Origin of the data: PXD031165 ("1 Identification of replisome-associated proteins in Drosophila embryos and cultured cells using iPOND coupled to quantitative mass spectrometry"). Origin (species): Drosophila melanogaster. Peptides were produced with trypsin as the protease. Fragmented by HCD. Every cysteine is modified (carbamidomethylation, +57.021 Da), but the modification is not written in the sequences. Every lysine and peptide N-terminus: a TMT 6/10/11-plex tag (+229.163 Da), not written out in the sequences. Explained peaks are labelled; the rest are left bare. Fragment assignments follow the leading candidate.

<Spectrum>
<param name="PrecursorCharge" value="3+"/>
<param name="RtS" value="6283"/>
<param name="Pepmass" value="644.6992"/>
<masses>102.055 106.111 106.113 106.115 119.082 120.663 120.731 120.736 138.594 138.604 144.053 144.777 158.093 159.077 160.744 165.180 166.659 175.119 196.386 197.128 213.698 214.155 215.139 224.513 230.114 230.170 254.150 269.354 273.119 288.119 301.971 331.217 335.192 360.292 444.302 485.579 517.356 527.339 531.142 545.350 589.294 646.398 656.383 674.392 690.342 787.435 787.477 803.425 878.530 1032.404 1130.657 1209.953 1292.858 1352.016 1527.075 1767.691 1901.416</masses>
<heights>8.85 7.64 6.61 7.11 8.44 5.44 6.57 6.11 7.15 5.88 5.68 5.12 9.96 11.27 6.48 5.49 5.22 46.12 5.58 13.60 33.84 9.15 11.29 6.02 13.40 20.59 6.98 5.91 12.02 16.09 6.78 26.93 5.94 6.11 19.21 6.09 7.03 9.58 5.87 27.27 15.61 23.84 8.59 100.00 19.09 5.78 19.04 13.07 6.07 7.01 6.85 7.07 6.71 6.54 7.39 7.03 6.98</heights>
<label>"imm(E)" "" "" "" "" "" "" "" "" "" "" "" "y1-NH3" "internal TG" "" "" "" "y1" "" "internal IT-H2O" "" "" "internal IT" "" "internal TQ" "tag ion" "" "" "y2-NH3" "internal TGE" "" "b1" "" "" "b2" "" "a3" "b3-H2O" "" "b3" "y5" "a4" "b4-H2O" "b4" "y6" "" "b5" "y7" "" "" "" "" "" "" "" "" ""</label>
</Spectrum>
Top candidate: TITEILTQLTGEIDR, 0.99
Chemical formula: C81[13C]4H147N20[15N]O29 | Calculated monoisotopic mass: 1931.0778 Da | Error: -1.1 ppm | Matched intensity: 64% | Protein's organism: Drosophila melanogaster | Neutral mass: 1931.076 Da | Order not fixed by the main ion series: L6-Q8, G11-D14